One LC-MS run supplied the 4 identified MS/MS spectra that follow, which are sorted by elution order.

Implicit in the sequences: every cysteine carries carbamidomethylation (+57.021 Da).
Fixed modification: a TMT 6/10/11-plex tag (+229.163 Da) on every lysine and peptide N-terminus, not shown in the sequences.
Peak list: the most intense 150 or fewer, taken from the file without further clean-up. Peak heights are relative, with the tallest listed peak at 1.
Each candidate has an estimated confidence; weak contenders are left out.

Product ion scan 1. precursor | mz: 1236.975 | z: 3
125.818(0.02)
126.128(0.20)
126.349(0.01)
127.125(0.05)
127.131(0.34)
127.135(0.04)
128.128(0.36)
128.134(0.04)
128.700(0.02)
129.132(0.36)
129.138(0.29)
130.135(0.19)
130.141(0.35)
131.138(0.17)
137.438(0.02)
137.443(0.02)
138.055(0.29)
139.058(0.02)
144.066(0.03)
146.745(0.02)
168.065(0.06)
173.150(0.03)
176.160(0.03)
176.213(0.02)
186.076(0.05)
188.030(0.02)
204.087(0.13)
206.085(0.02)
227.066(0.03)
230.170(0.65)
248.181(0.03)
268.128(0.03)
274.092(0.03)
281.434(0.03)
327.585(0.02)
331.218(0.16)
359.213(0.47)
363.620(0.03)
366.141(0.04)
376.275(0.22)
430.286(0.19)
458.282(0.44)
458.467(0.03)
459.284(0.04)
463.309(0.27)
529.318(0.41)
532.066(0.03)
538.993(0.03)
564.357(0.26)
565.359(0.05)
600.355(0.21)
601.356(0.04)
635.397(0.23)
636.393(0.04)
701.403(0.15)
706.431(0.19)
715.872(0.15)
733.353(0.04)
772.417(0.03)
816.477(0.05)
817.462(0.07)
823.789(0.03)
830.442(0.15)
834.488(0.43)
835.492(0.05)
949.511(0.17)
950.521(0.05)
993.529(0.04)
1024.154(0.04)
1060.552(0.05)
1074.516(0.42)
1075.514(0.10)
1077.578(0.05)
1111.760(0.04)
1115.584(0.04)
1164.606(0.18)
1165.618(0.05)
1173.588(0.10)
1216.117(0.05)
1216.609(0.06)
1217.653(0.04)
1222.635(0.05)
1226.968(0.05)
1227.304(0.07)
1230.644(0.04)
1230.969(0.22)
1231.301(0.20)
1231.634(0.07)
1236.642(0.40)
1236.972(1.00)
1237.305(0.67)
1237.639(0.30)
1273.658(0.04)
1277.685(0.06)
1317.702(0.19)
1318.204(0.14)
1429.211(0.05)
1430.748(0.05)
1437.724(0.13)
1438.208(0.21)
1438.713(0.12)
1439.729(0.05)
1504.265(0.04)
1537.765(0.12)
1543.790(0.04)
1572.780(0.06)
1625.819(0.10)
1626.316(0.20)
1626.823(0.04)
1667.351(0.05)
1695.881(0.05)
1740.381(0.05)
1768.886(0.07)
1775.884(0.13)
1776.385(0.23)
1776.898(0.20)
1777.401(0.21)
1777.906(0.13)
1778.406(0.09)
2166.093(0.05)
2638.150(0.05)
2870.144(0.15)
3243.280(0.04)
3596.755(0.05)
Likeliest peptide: EVAATEEDVTRLPSPTSPFSSLSQDQAATSK with an M+1 precursor (0.99)
Source protein: LIM domain only protein 7 (LMO7, Q8WWI1); Observed mass: 3707.903 Da (M+1 peak)
Explained peaks: 126.128 is reporter ion | 127.125 is reporter ion | 127.131 is reporter ion | 127.135 is reporter ion | 128.128 is reporter ion | 128.134 is reporter ion | 129.132 is reporter ion | 129.138 is reporter ion | 130.135 is reporter ion | 130.141 is reporter ion | 131.138 is reporter ion | 230.170 is whole tag | 331.218 is a1 | 359.213 is b1 | 376.275 is y1 | 430.286 is a2 | 458.282 is b2 | 459.284 is b2 isotope | 463.309 is y2 | 529.318 is b3 | 564.357 is y3 | 565.359 is y3 isotope | 600.355 is b4 | 601.356 is b4 isotope | 635.397 is y4 | 701.403 is b5 | 706.431 is y5 | 715.872 is b11^2 | 772.417 is b12^2 | 816.477 is y6-H2O | 817.462 is y6-NH3 | 830.442 is b6 | 834.488 is y6 | 835.492 is y6 isotope | 949.511 is y7 | 950.521 is y7 isotope | 1060.552 is y8-NH3 | 1074.516 is b8 | 1075.514 is b8 isotope | 1077.578 is y8 | 1164.606 is y9 | 1165.618 is y9 isotope | 1173.588 is b9 | 1216.117 is b21^2 | 1216.609 is b21^2 isotope | 1217.653 is y21^2 | 1230.644 is precursor-H2O^3 | 1230.969 is precursor-NH3^3 | 1231.301 is precursor-NH3^3 isotope | 1231.634 is precursor-NH3^3 2nd isotope | 1236.642 is precursor^3 | 1236.972 is precursor^3 isotope | 1237.305 is precursor^3 2nd isotope | 1237.639 is precursor^3 3rd isotope | 1277.685 is y10 | 1317.702 is y23^2 | 1318.204 is y23^2 isotope | 1429.211 is b25-NH3^2 | 1430.748 is b11 | 1437.724 is b25^2 | 1504.265 is y26^2 | 1572.780 is b28^2 | 1625.819 is y29^2 | 1626.316 is y29^2 isotope | 1626.823 is y29^2 2nd isotope | 1695.881 is y14

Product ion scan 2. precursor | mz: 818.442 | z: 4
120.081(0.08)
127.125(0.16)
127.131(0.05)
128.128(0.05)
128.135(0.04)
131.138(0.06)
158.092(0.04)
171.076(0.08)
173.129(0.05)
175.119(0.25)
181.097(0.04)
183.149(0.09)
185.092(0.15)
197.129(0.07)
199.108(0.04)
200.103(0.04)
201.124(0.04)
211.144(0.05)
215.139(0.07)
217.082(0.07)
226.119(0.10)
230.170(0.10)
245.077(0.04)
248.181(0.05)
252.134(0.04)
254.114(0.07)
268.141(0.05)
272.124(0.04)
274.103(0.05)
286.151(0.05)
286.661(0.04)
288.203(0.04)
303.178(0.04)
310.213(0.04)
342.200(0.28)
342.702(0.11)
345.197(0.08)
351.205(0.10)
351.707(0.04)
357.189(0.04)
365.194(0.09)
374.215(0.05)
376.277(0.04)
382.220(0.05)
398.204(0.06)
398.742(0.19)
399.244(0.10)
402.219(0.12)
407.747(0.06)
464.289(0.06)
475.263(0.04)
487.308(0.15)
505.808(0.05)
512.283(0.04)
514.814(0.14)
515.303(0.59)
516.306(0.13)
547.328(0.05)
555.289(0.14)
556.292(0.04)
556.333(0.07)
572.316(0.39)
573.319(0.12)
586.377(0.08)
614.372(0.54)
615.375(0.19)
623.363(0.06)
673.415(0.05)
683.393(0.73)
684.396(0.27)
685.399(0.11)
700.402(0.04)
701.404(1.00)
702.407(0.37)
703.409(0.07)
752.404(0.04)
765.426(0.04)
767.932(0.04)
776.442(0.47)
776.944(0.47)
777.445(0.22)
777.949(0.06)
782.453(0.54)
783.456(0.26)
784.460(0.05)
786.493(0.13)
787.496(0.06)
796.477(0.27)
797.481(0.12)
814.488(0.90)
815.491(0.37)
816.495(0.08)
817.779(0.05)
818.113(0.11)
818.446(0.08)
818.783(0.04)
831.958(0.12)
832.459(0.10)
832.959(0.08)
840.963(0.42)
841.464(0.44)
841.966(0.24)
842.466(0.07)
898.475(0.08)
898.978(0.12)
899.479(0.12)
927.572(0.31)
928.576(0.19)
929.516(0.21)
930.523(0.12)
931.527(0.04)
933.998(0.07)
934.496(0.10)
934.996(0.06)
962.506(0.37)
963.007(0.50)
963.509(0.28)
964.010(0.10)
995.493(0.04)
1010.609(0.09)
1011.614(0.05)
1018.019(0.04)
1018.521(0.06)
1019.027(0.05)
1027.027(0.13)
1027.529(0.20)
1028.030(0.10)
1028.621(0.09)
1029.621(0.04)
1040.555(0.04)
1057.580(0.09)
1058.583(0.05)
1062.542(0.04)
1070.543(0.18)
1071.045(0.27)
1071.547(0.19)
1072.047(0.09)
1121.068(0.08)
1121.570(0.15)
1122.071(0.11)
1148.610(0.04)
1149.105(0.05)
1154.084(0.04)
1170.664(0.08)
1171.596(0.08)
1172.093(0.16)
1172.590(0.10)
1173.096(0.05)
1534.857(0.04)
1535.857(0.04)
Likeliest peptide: DGLVSLLTTSEGADEPQRLQFPLPTAQR with an M+2 precursor (0.99)
Source protein: Galactokinase (GALK1, P51570); Observed mass: 3269.739 Da (M+2 peak)
Explained peaks: 120.081 is imm(F) | 127.125 is reporter ion | 127.131 is reporter ion | 128.128 is reporter ion | 128.135 is reporter ion | 131.138 is reporter ion | 158.092 is y1-NH3 | 173.129 is int. SL-CO | 175.119 is y1 | 181.097 is int. PT-H2O | 183.149 is int. PL-CO | 197.129 is int. LT-H2O | 199.108 is int. PT | 200.103 is int. AQ | 201.124 is int. SL | 211.144 is int. PL | 215.139 is int. LT | 217.082 is int. SE | 226.119 is int. PQ | 230.170 is whole tag | 245.077 is int. DE | 274.103 is int. SEG | 286.151 is y2-NH3 | 286.661 is y5^2 | 303.178 is y2 | 345.197 is b1 | 357.189 is y3-NH3 | 374.215 is y3 | 382.220 is int. PQR | 398.204 is int. PTAQ | 402.219 is b2 | 475.263 is y4 | 487.308 is a3 | 515.303 is b3 | 516.306 is b3 isotope | 555.289 is y5-NH3 | 556.292 is y5-NH3 isotope | 572.316 is y5 | 573.319 is y5 isotope | 586.377 is a4 | 614.372 is b4 | 615.375 is b4 isotope | 623.363 is int. PQRLQ | 683.393 is b5-H2O | 684.396 is b5-H2O isotope | 685.399 is b5-H2O 2nd isotope | 701.404 is b5 | 702.407 is b5 isotope | 703.409 is b5 2nd isotope | 765.426 is y7-NH3 | 767.932 is y13-NH3^2 | 776.442 is y13^2 | 776.944 is y13^2 isotope | 777.445 is y13^2 2nd isotope | 777.949 is y13^2 3rd isotope | 782.453 is y7 | 783.456 is y7 isotope | 784.460 is y7 2nd isotope | 786.493 is a6 | 787.496 is a6 isotope | 796.477 is b6-H2O | 797.481 is b6-H2O isotope | 814.488 is b6 | 815.491 is b6 isotope | 816.495 is b6 2nd isotope | 831.958 is y14-H2O^2 | 832.459 is y14-H2O^2 isotope | 832.959 is y14-H2O^2 2nd isotope | 840.963 is y14^2 | 841.464 is y14^2 isotope | 841.966 is y14^2 2nd isotope | 842.466 is y14^2 3rd isotope | 898.475 is y15^2 | 898.978 is y15^2 isotope | 899.479 is y15^2 2nd isotope | 927.572 is b7 | 928.576 is b7 isotope | 929.516 is y8 | 930.523 is y8 isotope | 931.527 is y8 2nd isotope | 933.998 is y16^2 | 934.496 is y16^2 isotope | 934.996 is y16^2 2nd isotope | 962.506 is y17^2 | 963.007 is y17^2 isotope | 963.509 is y17^2 2nd isotope | 964.010 is y17^2 3rd isotope | 1010.609 is b8-H2O | 1011.614 is b8-H2O isotope | 1018.019 is y18-H2O^2 | 1018.521 is y18-NH3^2 | 1019.027 is y18-NH3^2 isotope | 1027.027 is y18^2 | 1027.529 is y18^2 isotope | 1028.030 is y18^2 2nd isotope | 1028.621 is b8 | 1029.621 is b8 isotope | 1040.555 is y9-NH3 | 1057.580 is y9 | 1058.583 is y9 isotope | 1070.543 is y19^2 | 1071.045 is y19^2 isotope | 1071.547 is y19^2 2nd isotope | 1072.047 is y19^2 3rd isotope | 1121.068 is y20^2 | 1121.570 is y20^2 isotope | 1122.071 is y20^2 2nd isotope | 1170.664 is y10 | 1171.596 is y21^2 | 1172.093 is y21^2 isotope | 1172.590 is y21^2 2nd isotope | 1173.096 is y21^2 3rd isotope | 1534.857 is y13-NH3 | 1535.857 is y13-NH3 isotope

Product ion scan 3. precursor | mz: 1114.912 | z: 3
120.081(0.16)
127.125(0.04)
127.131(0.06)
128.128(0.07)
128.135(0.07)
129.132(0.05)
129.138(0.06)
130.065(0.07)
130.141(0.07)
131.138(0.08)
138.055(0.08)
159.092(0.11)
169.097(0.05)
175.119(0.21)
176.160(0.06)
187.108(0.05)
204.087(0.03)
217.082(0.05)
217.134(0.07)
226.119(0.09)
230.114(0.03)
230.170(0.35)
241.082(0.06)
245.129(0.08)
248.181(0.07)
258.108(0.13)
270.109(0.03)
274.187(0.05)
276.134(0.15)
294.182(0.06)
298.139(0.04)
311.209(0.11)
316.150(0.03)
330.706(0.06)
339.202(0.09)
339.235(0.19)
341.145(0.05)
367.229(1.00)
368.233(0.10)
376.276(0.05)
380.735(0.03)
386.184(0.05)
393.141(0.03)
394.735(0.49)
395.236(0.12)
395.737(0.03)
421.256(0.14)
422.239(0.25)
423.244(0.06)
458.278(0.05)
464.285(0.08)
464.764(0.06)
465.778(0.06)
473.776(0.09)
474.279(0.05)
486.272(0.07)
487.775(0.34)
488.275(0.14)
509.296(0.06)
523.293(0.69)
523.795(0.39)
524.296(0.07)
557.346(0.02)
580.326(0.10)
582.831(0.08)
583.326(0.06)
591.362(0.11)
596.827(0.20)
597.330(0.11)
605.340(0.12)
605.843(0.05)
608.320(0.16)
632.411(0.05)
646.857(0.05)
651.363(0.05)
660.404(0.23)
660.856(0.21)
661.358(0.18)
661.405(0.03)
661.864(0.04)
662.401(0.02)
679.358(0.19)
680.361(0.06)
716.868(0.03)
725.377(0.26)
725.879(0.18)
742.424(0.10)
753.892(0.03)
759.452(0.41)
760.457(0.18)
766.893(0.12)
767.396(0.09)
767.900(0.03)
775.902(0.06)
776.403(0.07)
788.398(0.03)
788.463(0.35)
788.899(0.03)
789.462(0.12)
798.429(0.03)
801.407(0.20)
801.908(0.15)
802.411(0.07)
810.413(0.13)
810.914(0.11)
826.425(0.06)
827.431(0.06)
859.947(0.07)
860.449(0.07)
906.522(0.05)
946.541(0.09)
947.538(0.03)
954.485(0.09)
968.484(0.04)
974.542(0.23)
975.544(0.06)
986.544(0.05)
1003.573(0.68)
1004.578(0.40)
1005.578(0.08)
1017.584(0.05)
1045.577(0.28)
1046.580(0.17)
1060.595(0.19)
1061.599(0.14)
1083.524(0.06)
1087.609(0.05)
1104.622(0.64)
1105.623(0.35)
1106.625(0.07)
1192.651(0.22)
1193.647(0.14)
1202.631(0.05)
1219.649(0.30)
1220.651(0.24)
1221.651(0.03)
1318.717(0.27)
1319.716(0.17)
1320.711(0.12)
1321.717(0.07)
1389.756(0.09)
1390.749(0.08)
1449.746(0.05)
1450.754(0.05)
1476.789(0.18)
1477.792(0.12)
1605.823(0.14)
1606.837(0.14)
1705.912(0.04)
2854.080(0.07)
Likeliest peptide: HPPVQWAFQETSVESAVDTPFPAGIFVR with an M+1 precursor (0.99)
Source protein: Retinoic acid receptor responder protein 2 (RARRES2, Q99969); Observed mass: 3341.714 Da (M+1 peak)
Explained peaks: 120.081 is imm(F) | 127.125 is reporter ion | 127.131 is reporter ion | 128.128 is reporter ion | 128.135 is reporter ion | 129.132 is reporter ion | 129.138 is reporter ion | 130.141 is reporter ion | 131.138 is reporter ion | 159.092 is imm(W) | 169.097 is int. PA | 175.119 is y1 | 187.108 is int. SV | 217.082 is int. ES | 217.134 is int. PF-CO | 226.119 is int. PAG | 230.114 is int. QE-CO | 230.170 is whole tag | 245.129 is int. PF | 258.108 is int. QE | 274.187 is y2 | 276.134 is int. FQ | 294.182 is int. PPV | 298.139 is int. SVE-H2O | 316.150 is int. SVE | 330.706 is b4^2 | 339.202 is int. PAGI | 339.235 is a1 | 367.229 is b1 | 368.233 is b1 isotope | 386.184 is int. QWA | 394.735 is b5^2 | 395.236 is b5^2 isotope | 395.737 is b5^2 2nd isotope | 421.256 is y3 | 422.239 is int. PPVQ | 423.244 is int. PPVQ isotope | 464.285 is b2 | 486.272 is int. PAGIF | 487.775 is b6^2 | 488.275 is b6^2 isotope | 523.293 is b7^2 | 523.795 is b7^2 isotope | 524.296 is b7^2 2nd isotope | 583.326 is int. PFPAGI | 591.362 is y5 | 596.827 is b8^2 | 597.330 is b8^2 isotope | 608.320 is int. PPVQW | 632.411 is a4 | 660.404 is b4 | 660.856 is b9^2 | 661.358 is b9^2 isotope | 661.405 is b4 isotope | 661.864 is b9^2 2nd isotope | 679.358 is int. PPVQWA | 680.361 is int. PPVQWA isotope | 716.868 is b10-NH3^2 | 725.377 is b10^2 | 725.879 is b10^2 isotope | 742.424 is y7-NH3 | 759.452 is y7 | 760.457 is y7 isotope | 766.893 is b11-H2O^2 | 767.396 is b11-H2O^2 isotope | 767.900 is b11-H2O^2 2nd isotope | 775.902 is b11^2 | 776.403 is b11^2 isotope | 788.463 is b5 | 789.462 is b5 isotope | 810.413 is b12-H2O^2 | 810.914 is b12-H2O^2 isotope | 859.947 is b13-H2O^2 | 860.449 is b13-H2O^2 isotope | 906.522 is y8 | 946.541 is a6 | 947.538 is a6 isotope | 968.484 is b15-NH3^2 | 974.542 is b6 | 975.544 is b6 isotope | 986.544 is y9-NH3 | 1003.573 is y9 | 1004.578 is y9 isotope | 1005.578 is y9 2nd isotope | 1017.584 is a7 | 1045.577 is b7 | 1046.580 is b7 isotope | 1104.622 is y10 | 1105.623 is y10 isotope | 1106.625 is y10 2nd isotope | 1192.651 is b8 | 1193.647 is b8 isotope | 1202.631 is y11-NH3 | 1219.649 is y11 | 1220.651 is y11 isotope | 1221.651 is y11 2nd isotope | 1318.717 is y12 | 1319.716 is y12 isotope | 1320.711 is y12 2nd isotope | 1321.717 is y12 3rd isotope | 1389.756 is y13 | 1390.749 is y13 isotope | 1449.746 is b10 | 1450.754 is b10 isotope | 1476.789 is y14 | 1477.792 is y14 isotope | 1605.823 is y15 | 1606.837 is y15 isotope

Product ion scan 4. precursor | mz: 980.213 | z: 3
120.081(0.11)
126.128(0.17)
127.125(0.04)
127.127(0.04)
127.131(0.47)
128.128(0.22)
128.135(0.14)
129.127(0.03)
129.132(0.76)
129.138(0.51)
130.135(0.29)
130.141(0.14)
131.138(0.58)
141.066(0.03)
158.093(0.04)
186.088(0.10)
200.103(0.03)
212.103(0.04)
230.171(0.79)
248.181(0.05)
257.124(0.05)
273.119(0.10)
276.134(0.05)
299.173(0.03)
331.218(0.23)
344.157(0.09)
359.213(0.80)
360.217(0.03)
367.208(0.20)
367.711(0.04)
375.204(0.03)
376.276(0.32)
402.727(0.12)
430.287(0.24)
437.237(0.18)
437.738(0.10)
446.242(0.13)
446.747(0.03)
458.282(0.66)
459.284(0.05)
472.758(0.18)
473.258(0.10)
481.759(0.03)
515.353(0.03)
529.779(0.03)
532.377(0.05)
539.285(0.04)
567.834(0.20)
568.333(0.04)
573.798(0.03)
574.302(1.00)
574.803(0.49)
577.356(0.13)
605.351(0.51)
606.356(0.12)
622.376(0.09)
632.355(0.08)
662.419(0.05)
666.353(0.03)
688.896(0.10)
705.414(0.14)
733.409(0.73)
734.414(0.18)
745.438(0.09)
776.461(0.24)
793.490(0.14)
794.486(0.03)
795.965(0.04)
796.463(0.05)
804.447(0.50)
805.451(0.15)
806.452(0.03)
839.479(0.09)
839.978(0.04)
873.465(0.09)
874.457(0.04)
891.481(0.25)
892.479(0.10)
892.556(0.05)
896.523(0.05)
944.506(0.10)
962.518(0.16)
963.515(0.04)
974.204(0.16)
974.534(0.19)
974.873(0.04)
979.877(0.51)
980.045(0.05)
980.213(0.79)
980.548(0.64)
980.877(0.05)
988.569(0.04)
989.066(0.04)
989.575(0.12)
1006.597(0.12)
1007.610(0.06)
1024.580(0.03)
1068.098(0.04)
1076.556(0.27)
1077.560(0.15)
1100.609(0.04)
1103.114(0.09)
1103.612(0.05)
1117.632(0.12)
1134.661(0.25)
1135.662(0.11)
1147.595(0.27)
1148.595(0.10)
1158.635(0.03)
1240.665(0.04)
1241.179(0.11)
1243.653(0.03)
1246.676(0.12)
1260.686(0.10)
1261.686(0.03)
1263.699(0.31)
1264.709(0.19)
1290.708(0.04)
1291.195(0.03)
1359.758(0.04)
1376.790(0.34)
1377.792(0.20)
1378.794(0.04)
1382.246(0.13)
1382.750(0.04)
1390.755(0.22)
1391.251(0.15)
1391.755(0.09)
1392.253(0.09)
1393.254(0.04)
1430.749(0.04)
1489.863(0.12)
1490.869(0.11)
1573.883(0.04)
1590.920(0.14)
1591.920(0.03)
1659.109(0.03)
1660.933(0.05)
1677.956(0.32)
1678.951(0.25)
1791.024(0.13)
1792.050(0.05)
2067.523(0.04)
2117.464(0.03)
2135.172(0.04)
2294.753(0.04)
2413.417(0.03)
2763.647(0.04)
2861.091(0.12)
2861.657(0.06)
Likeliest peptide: EVFQASANALSTLLEQNVNFRK with an M+1 precursor (0.99)
Source protein: Leucine-rich repeat serine/threonine-protein kinase 2 (LRRK2, Q5S007); Observed mass: 2937.617 Da (M+1 peak)
Explained peaks: 120.081 is imm(F) | 126.128 is reporter ion | 127.125 is reporter ion | 127.127 is reporter ion | 127.131 is reporter ion | 128.128 is reporter ion | 128.135 is reporter ion | 129.127 is reporter ion | 129.132 is reporter ion | 129.138 is reporter ion | 130.135 is reporter ion | 130.141 is reporter ion | 131.138 is reporter ion | 158.093 is int. AN-CO | 186.088 is int. AN | 200.103 is int. QA | 230.171 is whole tag | 257.124 is int. ANA | 273.119 is int. SAN | 276.134 is int. FQ | 299.173 is int. NAL | 331.218 is a1 | 344.157 is int. ASAN | 359.213 is b1 | 360.217 is b1 isotope | 375.204 is int. VFQ | 376.276 is y1 | 430.287 is a2 | 446.242 is int. VFQA | 458.282 is b2 | 459.284 is b2 isotope | 515.353 is y2-NH3 | 532.377 is y2 | 567.834 is y7^2 | 568.333 is y7^2 isotope | 577.356 is a3 | 605.351 is b3 | 606.356 is b3 isotope | 632.355 is y8^2 | 662.419 is y3-NH3 | 688.896 is y9^2 | 705.414 is a4 | 733.409 is b4 | 734.414 is b4 isotope | 745.438 is y10^2 | 776.461 is y4-NH3 | 793.490 is y4 | 794.486 is y4 isotope | 795.965 is y11^2 | 796.463 is y11^2 isotope | 804.447 is b5 | 805.451 is b5 isotope | 806.452 is b5 2nd isotope | 839.479 is y12^2 | 839.978 is y12^2 isotope | 873.465 is b6-H2O | 874.457 is b6-NH3 | 891.481 is b6 | 892.479 is b6 isotope | 892.556 is y5 | 944.506 is b7-H2O | 962.518 is b7 | 963.515 is b7 isotope | 974.204 is precursor-NH3^3 | 974.534 is precursor-NH3^3 isotope | 974.873 is precursor-NH3^3 2nd isotope | 979.877 is precursor^3 | 980.213 is precursor^3 isotope | 980.548 is precursor^3 2nd isotope | 980.877 is precursor^3 3rd isotope | 988.569 is y15^2 | 989.066 is y15^2 isotope | 989.575 is y6-NH3 | 1006.597 is y6 | 1076.556 is b8 | 1077.560 is b8 isotope | 1103.114 is y18^2 | 1103.612 is y18^2 isotope | 1117.632 is y7-NH3 | 1134.661 is y7 | 1135.662 is y7 isotope | 1147.595 is b9 | 1148.595 is b9 isotope | 1158.635 is y19-NH3^2 | 1243.653 is b10-NH3 | 1246.676 is y8-NH3 | 1260.686 is b10 | 1261.686 is b10 isotope | 1263.699 is y8 | 1264.709 is y8 isotope | 1359.758 is y9-NH3 | 1376.790 is y9 | 1377.792 is y9 isotope | 1378.794 is y9 2nd isotope | 1430.749 is b12-H2O | 1489.863 is y10 | 1490.869 is y10 isotope | 1573.883 is y11-NH3 | 1590.920 is y11 | 1591.920 is y11 isotope | 1660.933 is y12-NH3 | 1677.956 is y12 | 1678.951 is y12 isotope | 1791.024 is y13

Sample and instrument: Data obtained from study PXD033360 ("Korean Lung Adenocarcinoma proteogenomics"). Biological source: Homo sapiens. Recorded for this sample: material: lung tissue; clinical group: never-smoker lung adenocarcinoma without EGFR or ALK alteration; extract: tryptic peptides, high-pH reversed-phase fraction, global proteome; fraction: 4. Digested with trypsin. Mass spectrometer Q Exactive, fragmentation HCD.